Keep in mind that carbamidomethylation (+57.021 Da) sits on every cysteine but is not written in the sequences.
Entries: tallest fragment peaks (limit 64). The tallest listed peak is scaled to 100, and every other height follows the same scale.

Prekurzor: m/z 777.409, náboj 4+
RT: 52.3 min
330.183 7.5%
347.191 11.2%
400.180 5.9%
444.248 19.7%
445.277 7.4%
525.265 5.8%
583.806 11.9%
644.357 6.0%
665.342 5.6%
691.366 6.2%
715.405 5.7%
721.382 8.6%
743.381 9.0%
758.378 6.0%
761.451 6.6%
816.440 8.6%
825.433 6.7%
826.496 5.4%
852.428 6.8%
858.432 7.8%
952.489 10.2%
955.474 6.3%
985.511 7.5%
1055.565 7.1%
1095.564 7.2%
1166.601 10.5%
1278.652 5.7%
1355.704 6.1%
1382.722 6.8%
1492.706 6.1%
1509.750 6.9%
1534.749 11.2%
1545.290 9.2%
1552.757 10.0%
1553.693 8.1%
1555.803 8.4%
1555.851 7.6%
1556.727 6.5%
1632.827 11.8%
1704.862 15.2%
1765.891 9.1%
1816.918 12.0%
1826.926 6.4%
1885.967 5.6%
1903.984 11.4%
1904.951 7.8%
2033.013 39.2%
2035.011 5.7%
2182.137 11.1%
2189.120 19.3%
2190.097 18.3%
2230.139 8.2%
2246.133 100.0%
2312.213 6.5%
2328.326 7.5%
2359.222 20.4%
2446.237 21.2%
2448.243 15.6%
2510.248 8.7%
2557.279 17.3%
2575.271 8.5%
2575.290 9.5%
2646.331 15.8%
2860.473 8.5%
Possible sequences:
1. VFTLAESLGGVESLANHPALM[Oxidation]THASIPAEK (confidence 0.99)
PTMs: oxidation on M21 | Elemental formula: C137H220N36O44S | Calculated mass: 3105.5805 Da | Matched intensity: 52% | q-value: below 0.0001 | Observed mass: 3105.607 Da | Order not fixed by the main ion series: V1-F2, T3-L4, G10-V11, N16-H17, P18-H23, S25-I26, A28-K30
Peaks accounted for:
- b3-H2O, 330.183
- y3, 347.191
- y4, 444.248
- y6, 644.357
- y13^2, 691.366
- y7, 715.405
- y16^2, 852.428
- y18^2, 952.489
- y15, 1632.827
- y17, 1816.918
- y18-H2O, 1885.967
- y18, 1903.984
- y19, 2033.013
- y22-CH4SO, 2182.137
- y21, 2189.120
- y22, 2246.133
- y23, 2359.222
- y24, 2446.237
- y25-H2O, 2557.279
- y25, 2575.290
- y26, 2646.331
- y28, 2860.473

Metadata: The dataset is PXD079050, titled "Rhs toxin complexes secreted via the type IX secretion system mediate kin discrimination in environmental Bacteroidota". The sample is from Chryseobacterium nematophagum. Sample details: material: culture supernatant (secreted proteins); time: overnight culture; extract: TCA precipitation. The peptides result from digestion with trypsin. Data were collected on timsTOF HT.